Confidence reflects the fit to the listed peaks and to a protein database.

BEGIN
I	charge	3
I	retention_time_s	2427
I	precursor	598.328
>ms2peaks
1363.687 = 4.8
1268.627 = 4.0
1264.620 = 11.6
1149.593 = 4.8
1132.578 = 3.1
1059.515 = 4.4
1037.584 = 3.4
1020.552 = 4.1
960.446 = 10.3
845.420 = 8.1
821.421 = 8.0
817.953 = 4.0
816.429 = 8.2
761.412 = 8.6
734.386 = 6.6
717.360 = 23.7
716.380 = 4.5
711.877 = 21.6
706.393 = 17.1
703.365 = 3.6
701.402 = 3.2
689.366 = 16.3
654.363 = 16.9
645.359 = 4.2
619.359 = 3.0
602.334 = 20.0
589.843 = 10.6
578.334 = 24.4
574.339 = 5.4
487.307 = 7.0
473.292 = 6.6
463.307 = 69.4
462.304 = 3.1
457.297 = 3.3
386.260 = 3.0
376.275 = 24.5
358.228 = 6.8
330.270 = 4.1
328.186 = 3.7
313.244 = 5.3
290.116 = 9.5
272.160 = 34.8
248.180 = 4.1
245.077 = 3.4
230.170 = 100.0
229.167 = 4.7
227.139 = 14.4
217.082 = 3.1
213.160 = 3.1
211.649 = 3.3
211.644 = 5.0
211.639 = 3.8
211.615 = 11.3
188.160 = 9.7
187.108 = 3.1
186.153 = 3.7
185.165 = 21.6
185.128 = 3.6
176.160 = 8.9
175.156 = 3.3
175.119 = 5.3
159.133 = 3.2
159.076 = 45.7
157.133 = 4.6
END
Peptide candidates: {"SALVDEK[TMT6plex]DQDSK[TMT6plex]": "99%"}
PTMs: a TMT 6/10/11-plex tag on K7 and a TMT 6/10/11-plex tag on K12 | Calculated monoisotopic mass: 1791.9620 Da | Matched intensity: 72% | Cleavages seen: 10 of 11 | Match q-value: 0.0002 | Source protein: Glutaredoxin-related protein 5, mitochondrial (Glrx5, Q80Y14) | Position in protein: 141-152 | Organism: Mus musculus | Measured neutral mass: 1791.962 Da
Assignments:
ion	m/z
internal AL-CO	157.133
b2	159.076
internal AL	185.128
internal LV-CO	185.165
internal LV	213.160
internal DE-CO	217.082
tag ion	230.170
internal DE	245.077
b3	272.160
internal LVD	328.186
y1	376.275
y2	463.307
internal K[TMT6plex]D	473.292
internal EK[TMT6plex]	487.307
y3	578.334
y6^2+	589.843
internal DEK[TMT6plex]	602.334
y7-H2O^2+	645.359
y7^2+	654.363
y4-NH3	689.366
internal VDEK[TMT6plex]	701.402
y8-NH3^2+	703.365
y4	706.393
y8^2+	711.877
internal K[TMT6plex]DQD	716.380
internal DEK[TMT6plex]D	717.360
y9^2+	761.412
y10^2+	817.953
y5	821.421

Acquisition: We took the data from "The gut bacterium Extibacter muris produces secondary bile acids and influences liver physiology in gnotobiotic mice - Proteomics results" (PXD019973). Origin (species): Mus musculus. Sample details: material: liver. The protein sample was treated with trypsin for digestion. Tandem mass spectra were obtained on Q Exactive HF.